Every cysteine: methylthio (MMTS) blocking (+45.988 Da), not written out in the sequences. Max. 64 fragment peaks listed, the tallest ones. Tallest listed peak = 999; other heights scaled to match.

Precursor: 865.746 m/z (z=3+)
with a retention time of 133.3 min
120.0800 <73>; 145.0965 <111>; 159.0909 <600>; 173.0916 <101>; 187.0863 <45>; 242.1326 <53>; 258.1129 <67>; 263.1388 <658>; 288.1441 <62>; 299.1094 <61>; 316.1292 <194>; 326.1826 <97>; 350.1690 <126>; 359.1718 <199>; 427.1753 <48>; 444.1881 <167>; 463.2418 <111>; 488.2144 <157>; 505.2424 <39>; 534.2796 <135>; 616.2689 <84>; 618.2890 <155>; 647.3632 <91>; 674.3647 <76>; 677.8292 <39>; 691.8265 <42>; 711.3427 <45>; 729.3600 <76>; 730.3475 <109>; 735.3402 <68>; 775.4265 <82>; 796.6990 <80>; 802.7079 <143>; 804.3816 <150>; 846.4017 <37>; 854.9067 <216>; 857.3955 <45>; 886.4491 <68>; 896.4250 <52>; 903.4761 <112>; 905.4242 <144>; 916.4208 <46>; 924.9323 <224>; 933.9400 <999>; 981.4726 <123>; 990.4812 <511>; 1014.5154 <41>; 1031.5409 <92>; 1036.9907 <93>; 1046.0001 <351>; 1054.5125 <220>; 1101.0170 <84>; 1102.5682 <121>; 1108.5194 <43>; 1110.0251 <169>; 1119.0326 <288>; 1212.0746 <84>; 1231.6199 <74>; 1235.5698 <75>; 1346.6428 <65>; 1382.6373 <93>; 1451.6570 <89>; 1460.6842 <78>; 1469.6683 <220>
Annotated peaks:
326.1826,y3
463.2418,y4
534.2796,y5
647.3632,y6
775.4265,y7
903.4761,y8
1031.5409,y9
1102.5682,y10
1231.6199,y11
1346.6428,y12
1460.6842,y13
804.3816,y14^2
854.9067,y15^2
905.4242,y16^2
933.9400,y17^2
990.4812,y18^2
1054.5125,y19^2
1119.0326,y20^2
1212.0746,y21^2
173.0916,b2
359.1718,b3
488.2144,b4
616.2689,b5
729.3600,b6
886.4491,y8-17
1014.5154,y9-17
896.4250,y16-18^2
924.9323,y17-18^2
981.4726,y18-18^2
1046.0001,y19-17^2
1110.0251,y20-18^2
711.3427,b6-18
145.0965,a2
316.1292,int WE
350.1690,int TTF
444.1881,int WEQ
120.0800,immonium F
159.0909,immonium W
Top hit: TAWEQLGTTFNDEAQQQLAHHGL (confident, 99%)
Modifications: none
Formula: C113H167N33O38
Theoretical neutral mass: 2594.2150 Da
Share of listed intensity explained: 72%
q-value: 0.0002
Species: Heligmosomoides polygyrus
Observed mass: 2594.216 Da
Termini: one end was not made by the enzyme
Order not shown by the fragments: T1-A2, H21-L23

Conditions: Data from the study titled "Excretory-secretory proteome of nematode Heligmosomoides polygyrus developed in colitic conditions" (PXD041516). Sample source (organism): Heligmosomoides polygyrus bakeri. The sample: material: excretory-secretory products; time: L4 stage (6 days post infection). Digestion: trypsin. The mass spectrometer was LTQ Orbitrap Elite.